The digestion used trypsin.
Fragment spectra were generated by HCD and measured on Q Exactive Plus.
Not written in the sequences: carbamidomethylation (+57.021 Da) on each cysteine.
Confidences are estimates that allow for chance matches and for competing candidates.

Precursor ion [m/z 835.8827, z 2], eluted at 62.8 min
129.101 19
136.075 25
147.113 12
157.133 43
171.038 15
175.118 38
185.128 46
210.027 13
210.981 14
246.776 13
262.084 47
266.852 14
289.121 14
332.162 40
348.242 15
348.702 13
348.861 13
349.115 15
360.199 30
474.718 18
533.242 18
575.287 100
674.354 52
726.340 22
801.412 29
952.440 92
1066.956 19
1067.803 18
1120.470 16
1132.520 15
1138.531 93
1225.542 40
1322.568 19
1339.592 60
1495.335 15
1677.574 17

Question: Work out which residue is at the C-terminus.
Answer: Arginine, written R.

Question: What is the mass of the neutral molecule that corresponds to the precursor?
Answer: 1669.751 Da, calculated as (m/z − 1.00728) × 2.

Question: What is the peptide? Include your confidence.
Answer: AIM(ox)NSWDYVSQGQR
Match confidence: 99%

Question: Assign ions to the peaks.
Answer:
136.075	immonium Y
157.133	a2
175.118	y1
185.128	b2
262.084	M(ox)N internal
332.162	b3
349.115	M(ox)NS internal
360.199	y3
533.242	b5
575.287	y5
674.354	y6
952.440	y8
1138.531	y9
1225.542	y10
1322.568	y11-NH3
1339.592	y11

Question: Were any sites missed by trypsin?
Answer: None.

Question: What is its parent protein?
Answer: Ribulose bisphosphate carboxylase/oxygenase activase, chloroplastic (AXG93_3242s1460, A0A176WIP6), residues 107 to 120; the same sequence is also encoded elsewhere (other genes: 1).